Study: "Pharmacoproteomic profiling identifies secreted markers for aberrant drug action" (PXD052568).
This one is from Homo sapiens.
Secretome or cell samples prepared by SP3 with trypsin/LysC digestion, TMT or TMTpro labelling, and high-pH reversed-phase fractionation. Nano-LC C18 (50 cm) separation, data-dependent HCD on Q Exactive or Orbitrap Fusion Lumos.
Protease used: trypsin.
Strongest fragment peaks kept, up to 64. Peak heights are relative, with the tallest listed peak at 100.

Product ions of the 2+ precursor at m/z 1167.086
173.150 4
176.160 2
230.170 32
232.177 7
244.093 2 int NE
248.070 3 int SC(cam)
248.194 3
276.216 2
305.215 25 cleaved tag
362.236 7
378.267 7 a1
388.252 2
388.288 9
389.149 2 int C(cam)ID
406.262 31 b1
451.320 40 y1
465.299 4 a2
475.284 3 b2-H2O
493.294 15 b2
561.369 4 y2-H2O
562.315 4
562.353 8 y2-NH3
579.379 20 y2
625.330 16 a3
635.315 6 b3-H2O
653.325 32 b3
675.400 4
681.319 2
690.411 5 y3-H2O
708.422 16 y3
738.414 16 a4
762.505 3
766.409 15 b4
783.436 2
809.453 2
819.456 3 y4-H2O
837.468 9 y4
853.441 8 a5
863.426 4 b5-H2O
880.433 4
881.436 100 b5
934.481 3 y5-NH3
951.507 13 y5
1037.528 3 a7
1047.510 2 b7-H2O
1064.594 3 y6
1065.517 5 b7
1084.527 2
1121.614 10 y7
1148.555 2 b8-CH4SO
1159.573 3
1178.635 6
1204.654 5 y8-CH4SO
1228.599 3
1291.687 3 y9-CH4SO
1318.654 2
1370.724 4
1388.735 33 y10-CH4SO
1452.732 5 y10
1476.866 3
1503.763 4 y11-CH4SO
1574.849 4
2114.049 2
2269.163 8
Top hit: (tmtpro)-TSC(cam)IDPSM(ox)GLNEEQK(tmtpro)
Estimated confidence: almost certain
PTMs: a TMTpro tag on the N-terminus, carbamidomethylation on C3, oxidation on M8 and a TMTpro tag on K15; Elemental formula: C84[13C]14H163N21[15N]4O35S2; Monoisotopic mass: 2332.1536 Da; Share of listed intensity explained: 79%; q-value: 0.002; From protein: Isobutyryl-CoA dehydrogenase, mitochondrial (ACAD8, Q9UKU7); Position in protein: 32-46; Taxon: Homo sapiens